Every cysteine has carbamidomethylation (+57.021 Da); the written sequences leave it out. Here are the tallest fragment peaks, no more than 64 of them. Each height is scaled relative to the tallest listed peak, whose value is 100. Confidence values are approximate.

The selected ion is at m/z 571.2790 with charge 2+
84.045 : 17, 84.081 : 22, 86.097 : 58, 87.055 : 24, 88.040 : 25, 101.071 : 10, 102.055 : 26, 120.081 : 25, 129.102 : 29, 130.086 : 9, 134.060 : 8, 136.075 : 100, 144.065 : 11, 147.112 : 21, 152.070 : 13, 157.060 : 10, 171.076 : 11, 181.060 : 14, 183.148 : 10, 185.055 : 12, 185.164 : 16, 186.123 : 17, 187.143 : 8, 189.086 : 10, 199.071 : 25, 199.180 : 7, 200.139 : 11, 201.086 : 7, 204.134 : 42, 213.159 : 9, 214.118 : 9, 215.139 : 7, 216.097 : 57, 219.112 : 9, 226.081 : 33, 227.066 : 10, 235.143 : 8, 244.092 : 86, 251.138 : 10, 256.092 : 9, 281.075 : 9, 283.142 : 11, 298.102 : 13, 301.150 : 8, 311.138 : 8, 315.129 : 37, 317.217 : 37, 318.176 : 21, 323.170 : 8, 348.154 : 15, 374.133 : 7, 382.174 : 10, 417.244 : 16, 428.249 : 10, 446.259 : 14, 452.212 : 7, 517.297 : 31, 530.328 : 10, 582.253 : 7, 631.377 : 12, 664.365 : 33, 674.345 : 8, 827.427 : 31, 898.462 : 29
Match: NEAYFAELGK [99%]
Modified residues: none | Monoisotopic mass: 1140.5451 Da | Share of listed intensity explained: 71% | Cleavages seen: 8 of 9 | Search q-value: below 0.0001 | Protein: ADP-ribosylation factor GTPase-activating protein GCS1 (GCS1, P35197) | Location: 185-194 | Protein's organism: Saccharomyces cerevisiae | Neutral mass: 1140.543 Da | Order not shown by the fragments: N1-E2
Ion assignments: 147.112 is y1, 204.134 is y2, 317.217 is y3, 446.259 is y4, 517.297 is y5, 664.365 is y6, 827.427 is y7, 898.462 is y8, 244.092 is b2, 315.129 is b3, 129.102 is y1-H2O, 130.086 is y1-NH3, 186.123 is y2-H2O, 428.249 is y4-H2O, 226.081 is b2-H2O, 227.066 is b2-NH3, 298.102 is b3-NH3, 87.055 is a1, 216.097 is a2, 201.086 is internal EA, 219.112 is internal FA, 283.142 is internal YF-CO, 311.138 is internal YF, 348.154 is internal FAE, 382.174 is internal AYF, 84.045 is imm. E-H2O, 84.081 is imm. K-NH3, 86.097 is imm. L/I, 102.055 is imm. E, 120.081 is imm. F, 136.075 is imm. Y

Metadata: The sample material stems from Saccharomyces cerevisiae. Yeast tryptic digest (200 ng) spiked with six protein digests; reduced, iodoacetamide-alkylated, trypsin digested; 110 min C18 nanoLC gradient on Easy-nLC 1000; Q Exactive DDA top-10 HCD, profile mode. Sample conditions: strain: S288c (ATCC 204508); material: tryptic digest of whole cells with spiked-in protein digests; spike-in mixture: sample 1. Peptides were generated by digestion with trypsin. Peptides were fragmented with HCD and the spectra were recorded on Q Exactive.